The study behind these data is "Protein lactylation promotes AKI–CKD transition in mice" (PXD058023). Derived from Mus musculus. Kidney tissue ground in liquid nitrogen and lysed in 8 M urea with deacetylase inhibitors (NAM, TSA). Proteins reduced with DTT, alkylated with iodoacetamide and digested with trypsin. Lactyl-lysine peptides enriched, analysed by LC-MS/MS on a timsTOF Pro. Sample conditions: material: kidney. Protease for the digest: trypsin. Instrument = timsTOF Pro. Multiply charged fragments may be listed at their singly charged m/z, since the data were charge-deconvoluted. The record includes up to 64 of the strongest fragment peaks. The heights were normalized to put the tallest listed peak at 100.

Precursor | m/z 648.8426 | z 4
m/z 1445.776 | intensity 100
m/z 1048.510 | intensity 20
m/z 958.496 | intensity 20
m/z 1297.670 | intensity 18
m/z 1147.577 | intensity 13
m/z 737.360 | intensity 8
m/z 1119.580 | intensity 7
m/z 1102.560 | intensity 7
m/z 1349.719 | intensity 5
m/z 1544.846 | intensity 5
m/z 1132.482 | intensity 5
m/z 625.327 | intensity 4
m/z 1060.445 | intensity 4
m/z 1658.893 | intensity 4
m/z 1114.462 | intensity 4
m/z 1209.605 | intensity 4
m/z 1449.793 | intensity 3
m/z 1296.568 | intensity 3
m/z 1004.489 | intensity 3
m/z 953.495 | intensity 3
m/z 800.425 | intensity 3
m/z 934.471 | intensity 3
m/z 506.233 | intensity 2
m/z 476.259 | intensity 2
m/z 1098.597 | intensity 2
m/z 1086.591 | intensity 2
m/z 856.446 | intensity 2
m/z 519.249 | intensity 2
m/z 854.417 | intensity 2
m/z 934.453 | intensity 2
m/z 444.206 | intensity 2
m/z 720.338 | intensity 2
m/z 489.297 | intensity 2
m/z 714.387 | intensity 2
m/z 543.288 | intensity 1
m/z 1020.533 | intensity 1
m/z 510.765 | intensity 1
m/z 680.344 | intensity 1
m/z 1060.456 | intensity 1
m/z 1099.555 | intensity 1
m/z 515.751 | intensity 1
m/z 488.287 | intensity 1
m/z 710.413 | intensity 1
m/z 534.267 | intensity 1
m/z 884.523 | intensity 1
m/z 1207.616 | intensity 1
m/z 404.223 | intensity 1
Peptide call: GHPALEDK[hydroxyisobutyryl]NVPVYKPQTLDTQR - probable, 90%
Modifications: hydroxyisobutyrylation on K8; Chemical formula: C114H182N32O37; Theoretical neutral mass: 2591.3344 Da; Mass error: +2.7 ppm; Intensity explained: 68%; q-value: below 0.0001; Taxon: Mus musculus; Residues the ladder does not order: G1-L5, E6-D7, P11-V12, P15-L18, T20-Q21
Fragment ions:
* 404.22 = y3+
* 444.21 = internal DK[hydroxyisobutyryl]N
* 476.26 = b5+
* 488.29 = internal PVYK
* 515.75 = b9-H2O++
* 519.25 = y4+
* 625.33 = y10++
* 714.39 = y12-H2O++
* 720.34 = b7+
* 934.47 = b8+
* 958.50 = y8+
* 1048.51 = b9+
* 1086.59 = y9+
* 1119.58 = a10+
* 1147.58 = b10+
* 1209.61 = b21++
* 1445.78 = y12+
* 1544.85 = y13+
* 1658.89 = y14+